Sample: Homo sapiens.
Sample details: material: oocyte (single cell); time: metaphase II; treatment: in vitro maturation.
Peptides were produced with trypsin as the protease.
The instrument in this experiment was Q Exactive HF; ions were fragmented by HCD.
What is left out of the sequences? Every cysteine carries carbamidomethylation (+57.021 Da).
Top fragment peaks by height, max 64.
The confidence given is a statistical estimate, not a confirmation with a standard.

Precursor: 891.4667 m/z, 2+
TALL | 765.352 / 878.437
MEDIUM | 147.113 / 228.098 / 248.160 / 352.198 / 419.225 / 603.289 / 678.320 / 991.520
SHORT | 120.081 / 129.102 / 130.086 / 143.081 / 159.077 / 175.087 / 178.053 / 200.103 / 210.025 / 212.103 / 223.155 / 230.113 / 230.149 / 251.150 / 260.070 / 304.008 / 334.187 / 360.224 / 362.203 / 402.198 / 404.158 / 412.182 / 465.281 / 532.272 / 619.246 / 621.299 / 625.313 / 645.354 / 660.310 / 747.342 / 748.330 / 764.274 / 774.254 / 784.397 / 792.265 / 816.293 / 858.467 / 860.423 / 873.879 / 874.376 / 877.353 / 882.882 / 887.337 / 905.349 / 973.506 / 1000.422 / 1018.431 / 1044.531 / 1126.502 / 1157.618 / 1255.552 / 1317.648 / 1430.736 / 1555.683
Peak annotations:
147.113: y1
360.224: y4
532.272: y6
645.354: y7
858.467: y9
1044.531: y11
1157.618: y12
1317.648: y13
1430.736: y14
784.397: y15^2+
352.198: b3
465.281: b4
625.313: b5
129.102: y1-H2O
130.086: y1-NH3
334.187: b3-H2O
Top candidate: LTHLCLADNVLGDGGVK, confident, 99%
Formula: C76H128N22O25S
Calculated mass: 1780.9142 Da
Explained intensity: 16%
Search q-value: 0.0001
Organism: Homo sapiens